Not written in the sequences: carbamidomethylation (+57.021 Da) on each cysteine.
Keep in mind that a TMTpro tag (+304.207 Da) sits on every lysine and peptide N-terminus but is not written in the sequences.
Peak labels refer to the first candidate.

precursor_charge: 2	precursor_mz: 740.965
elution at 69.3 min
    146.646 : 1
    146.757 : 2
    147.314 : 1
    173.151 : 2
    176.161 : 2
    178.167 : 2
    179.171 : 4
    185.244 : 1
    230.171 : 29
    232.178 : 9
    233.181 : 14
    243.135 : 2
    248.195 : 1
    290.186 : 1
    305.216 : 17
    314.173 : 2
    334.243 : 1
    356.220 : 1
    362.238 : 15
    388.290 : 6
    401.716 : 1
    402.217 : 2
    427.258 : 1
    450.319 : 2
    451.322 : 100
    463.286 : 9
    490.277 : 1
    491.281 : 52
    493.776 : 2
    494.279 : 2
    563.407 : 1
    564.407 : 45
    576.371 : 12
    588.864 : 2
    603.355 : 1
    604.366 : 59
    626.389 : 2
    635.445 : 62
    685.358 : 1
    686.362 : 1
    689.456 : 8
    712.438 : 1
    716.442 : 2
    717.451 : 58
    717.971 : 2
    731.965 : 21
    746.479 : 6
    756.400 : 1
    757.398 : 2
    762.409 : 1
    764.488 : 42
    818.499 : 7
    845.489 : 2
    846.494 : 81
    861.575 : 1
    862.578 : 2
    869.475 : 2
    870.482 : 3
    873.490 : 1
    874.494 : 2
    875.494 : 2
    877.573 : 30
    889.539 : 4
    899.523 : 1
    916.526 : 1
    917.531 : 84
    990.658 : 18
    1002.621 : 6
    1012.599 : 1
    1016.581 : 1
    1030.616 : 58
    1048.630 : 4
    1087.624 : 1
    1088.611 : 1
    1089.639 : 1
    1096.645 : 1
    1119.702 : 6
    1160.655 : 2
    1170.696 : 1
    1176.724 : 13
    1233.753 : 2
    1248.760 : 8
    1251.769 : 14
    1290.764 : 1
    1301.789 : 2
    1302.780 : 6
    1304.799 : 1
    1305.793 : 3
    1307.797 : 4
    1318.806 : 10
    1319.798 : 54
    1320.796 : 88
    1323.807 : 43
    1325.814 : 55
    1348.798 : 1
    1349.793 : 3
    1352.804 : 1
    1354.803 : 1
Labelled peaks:
  451.322 y1 +K
  564.407 y2 +I
  635.445 y3 +A
  764.488 y4 +E
  877.573 y5 +L
  990.658 y6 +L
  1119.702 y7 +E
  362.238 b1 +G
  491.281 b2 +E
  604.366 b3 +L
  717.451 b4 +L
  846.494 b5 +E
  917.531 b6 +A
  1030.616 b7 +I
  746.479 y4-H2O
  899.523 b6-H2O
  1012.599 b7-H2O
  334.243 a1
  463.286 a2
  576.371 a3
  689.456 a4
  818.499 a5
  889.539 a6
  1002.621 a7
  731.965 prec-H2O(2+)
  243.135 int. EL
  314.173 int. LEA
  356.220 int. ELL
  427.258 int. LLEA
  305.216 cleaved tag
Proposed peptides: {"GELLEAIK": "secure, 99%"}
Mods: only the fixed ones
Chemical formula: C55[13C]14H119N11[15N]4O19
Calculated mass: 1479.9158 Da
Bonds covered: 7 of 7
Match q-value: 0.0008
Measured neutral mass: 1479.915 Da

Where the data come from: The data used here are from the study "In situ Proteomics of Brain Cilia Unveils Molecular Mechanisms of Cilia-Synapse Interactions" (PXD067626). In terms of species, the sample is from Mus musculus. Conditions of this sample: extract: streptavidin-enriched biotinylated proteins; fraction: fraction 6. Digestion protease: trypsin. The experiment used HCD for fragmentation.